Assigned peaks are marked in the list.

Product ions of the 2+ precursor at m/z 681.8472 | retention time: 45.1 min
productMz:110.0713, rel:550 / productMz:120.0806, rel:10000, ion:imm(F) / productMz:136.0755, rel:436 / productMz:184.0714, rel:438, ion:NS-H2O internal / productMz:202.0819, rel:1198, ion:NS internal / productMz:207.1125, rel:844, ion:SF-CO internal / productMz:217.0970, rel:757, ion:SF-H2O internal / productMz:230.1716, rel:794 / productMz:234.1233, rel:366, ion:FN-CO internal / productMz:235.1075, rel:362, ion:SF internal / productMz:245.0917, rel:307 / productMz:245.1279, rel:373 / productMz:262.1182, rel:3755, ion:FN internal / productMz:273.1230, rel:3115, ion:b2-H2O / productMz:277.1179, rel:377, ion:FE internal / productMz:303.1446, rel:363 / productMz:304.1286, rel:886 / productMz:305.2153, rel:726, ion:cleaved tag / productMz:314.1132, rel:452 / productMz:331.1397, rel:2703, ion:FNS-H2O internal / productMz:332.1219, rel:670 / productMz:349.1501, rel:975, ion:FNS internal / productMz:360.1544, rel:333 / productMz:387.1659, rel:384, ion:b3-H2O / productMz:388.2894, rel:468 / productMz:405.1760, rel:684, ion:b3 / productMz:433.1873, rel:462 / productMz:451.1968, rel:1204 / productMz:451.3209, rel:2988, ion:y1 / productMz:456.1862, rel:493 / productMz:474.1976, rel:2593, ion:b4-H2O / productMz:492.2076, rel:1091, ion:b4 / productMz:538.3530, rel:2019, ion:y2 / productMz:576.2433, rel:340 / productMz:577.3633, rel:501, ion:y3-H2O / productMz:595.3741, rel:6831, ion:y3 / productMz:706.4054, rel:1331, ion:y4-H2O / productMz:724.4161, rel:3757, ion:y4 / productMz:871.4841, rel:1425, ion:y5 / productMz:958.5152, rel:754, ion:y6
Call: [Acetyl]-TFNSFEGSK[TMTpro] (prob. 99%)
Mods: acetylation on the N-terminus and a TMTpro tag on K9
Calculated monoisotopic mass: 1361.6788 Da
Error: +0.8 ppm
Share of listed intensity explained: 86%
Cleavages seen: 6 of 8
Protein's organism: Homo sapiens
Neutral mass: 1361.680 Da

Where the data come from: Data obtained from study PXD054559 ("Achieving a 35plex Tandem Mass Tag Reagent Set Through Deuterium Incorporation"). The sample material stems from Homo sapiens. Cell lysis in 8 M urea/EPPS, reduction (TCEP), alkylation (iodoacetamide), chloroform-methanol precipitation, Lys-C/trypsin digestion, TMTpro/TMTproD labelling with bridge channel, pooling, Sep-Pak desalting; Orbitrap Exploris 480 / Eclipse LC-MS/MS. Sample conditions: material: cells. enzyme=trypsin. How were the ions fragmented? By HCD.